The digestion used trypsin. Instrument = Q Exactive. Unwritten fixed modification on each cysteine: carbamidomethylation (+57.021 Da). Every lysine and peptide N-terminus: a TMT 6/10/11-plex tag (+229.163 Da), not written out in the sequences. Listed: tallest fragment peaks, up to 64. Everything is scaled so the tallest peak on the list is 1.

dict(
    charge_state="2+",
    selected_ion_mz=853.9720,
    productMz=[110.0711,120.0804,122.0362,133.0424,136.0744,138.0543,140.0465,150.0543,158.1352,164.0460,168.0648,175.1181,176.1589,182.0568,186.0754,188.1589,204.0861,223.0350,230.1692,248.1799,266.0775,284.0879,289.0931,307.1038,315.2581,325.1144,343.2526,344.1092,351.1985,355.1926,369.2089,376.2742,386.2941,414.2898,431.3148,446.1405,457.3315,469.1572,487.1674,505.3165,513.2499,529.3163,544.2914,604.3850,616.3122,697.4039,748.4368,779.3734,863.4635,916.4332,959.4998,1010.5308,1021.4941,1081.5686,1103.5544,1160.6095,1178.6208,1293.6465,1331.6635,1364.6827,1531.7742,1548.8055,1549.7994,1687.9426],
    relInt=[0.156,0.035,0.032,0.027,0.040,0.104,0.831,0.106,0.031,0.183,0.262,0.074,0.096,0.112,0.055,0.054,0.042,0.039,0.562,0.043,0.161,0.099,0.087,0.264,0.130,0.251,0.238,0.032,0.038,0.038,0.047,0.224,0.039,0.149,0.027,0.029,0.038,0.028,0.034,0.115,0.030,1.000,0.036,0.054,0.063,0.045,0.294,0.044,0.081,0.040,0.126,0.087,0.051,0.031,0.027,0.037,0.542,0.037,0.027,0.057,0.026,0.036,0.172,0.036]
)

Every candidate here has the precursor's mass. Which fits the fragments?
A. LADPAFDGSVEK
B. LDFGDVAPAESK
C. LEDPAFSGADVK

Best fit: A
Count the b and y ions that match: 17 for A, 4 for B and 4 for C.

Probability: 0.99
Annotated peaks: [(529.3163, "b3"), (230.1692, "cleaved tag"), (1178.6208, "y9"), (748.4368, "y5"), (343.2526, "b1"), (376.2742, "y1"), (414.2898, "b2"), (315.2581, "a1"), (959.4998, "b7"), (505.3165, "y2"), (1010.5308, "y7"), (863.4635, "y6"), (1364.6827, "y11"), (604.3850, "y3"), (697.4039, "b5"), (386.2941, "a2"), (1160.6095, "y9-H2O"), (1293.6465, "y10"), (120.0804, "immonium F"), (1081.5686, "y8"), (1331.6635, "b11"), (1103.5544, "b9")]